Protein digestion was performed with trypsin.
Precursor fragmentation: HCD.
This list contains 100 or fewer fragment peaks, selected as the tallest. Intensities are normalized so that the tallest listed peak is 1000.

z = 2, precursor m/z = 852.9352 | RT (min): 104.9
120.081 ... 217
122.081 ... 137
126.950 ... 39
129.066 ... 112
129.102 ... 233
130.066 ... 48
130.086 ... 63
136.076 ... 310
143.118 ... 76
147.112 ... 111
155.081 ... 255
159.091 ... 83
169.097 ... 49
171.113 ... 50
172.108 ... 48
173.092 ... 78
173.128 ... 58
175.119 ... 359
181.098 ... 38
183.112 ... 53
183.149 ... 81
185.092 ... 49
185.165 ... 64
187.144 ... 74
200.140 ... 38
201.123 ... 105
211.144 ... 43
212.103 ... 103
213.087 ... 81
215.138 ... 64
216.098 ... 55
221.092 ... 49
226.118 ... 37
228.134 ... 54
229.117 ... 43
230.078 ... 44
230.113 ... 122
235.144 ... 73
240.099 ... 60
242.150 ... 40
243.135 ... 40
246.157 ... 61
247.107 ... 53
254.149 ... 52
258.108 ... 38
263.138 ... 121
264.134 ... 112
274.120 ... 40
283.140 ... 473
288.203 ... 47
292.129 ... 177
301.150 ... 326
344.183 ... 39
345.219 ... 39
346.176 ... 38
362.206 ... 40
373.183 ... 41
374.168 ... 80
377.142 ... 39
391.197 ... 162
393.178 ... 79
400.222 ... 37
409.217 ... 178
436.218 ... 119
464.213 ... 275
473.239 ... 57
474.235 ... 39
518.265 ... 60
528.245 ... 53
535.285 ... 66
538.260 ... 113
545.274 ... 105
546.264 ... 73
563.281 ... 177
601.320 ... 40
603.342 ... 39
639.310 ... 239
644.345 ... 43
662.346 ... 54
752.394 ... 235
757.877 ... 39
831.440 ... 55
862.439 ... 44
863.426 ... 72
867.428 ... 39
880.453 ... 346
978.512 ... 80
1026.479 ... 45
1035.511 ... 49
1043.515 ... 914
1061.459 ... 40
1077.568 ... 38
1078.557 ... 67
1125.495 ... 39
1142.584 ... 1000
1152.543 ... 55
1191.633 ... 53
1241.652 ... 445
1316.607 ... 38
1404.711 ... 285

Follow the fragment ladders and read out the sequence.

The precursor at m/z 852.9352 with charge 2+ has a neutral mass of 1703.856 Da.

y-ion series, C-terminus onward, starting at 19.018 (water plus a proton):
y1 175.119: +156.101 = R
y2 246.157: +71.038 = A
y3 409.217: +163.060 = Y
y4 538.260: +129.043 = E
y5 639.310: +101.050 = T
y6 752.394: +113.084 = L/I
y7 880.453: +128.059 = Q
y8 1043.515: +163.062 = Y
y9 1142.584: +99.069 = V
y10 1241.652: +99.068 = V
y11 1404.711: +163.059 = Y
From the final y ion to the full peptide (MH+): 300.15 = a gap of unknown composition

b ions read from the N-terminal end; the starting point is a proton (1.007):
b2 173.092: +172.085 = a gap that fits A + T (order open)
b3 301.150: +128.058 = Q
b4 464.213: +163.063 = Y
b5 563.281: +99.068 = V
b6 662.346: +99.065 = V

These steps get as far as <172.085>QYVVYQLTEYAR, leaving the gaps open. Mass does not tell L from I, so L stands for either.

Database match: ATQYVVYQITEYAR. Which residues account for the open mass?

AT accounts for the 172.085 gap (calc. 172.085).
Whole peptide: calculated 1703.852 Da, measured 1703.856.

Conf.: high
Fragment ions: y9 1142.58 | y8 1043.52 | b3-H2O 283.14 | y10 1241.65 | y1 175.12 | y7 880.45 | b3 301.15 | Imm-Y 136.08 | y11 1404.71 | b4 464.21 | b2-H2O 155.08 | y5 639.31 | y6 752.39 | y3 409.22 | b5 563.28 | internal QY 292.13 | internal QYV 391.20 | internal TQ 230.11 | internal YV 263.14 | a4 436.22 | y4 538.26 | internal QY-CO 264.13 | b5-H2O 545.27 | internal TQ-H2O 212.10 | internal TQY 393.18 | b2 173.09 | internal IT-CO 187.14 | internal YV-CO 235.14 | y7-NH3 863.43 | a5 535.29 | internal IT 215.14 | y2 246.16 | b6 662.35 | y8-NH3 1026.48 | y7-H2O 862.44 | b6-H2O 644.35 | internal QI 242.15 | internal YVV 362.21 | internal ITE 344.18